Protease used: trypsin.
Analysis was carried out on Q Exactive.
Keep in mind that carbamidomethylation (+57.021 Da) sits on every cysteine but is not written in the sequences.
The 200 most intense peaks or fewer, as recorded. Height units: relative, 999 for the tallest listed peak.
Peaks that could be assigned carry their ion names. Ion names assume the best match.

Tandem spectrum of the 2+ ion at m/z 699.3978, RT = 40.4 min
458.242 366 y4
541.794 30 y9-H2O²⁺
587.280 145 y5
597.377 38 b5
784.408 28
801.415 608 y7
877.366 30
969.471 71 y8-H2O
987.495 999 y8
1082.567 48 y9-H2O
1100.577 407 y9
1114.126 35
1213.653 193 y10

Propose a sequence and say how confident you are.
AILLWTLEPGER (99%)

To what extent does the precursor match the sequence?
m/z (calc) = 699.3930; error = +6.9 ppm.

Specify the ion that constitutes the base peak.
The ion y8 accounts for m/z 987.495: the last 8 residues (WTLEPGER), charge 1+.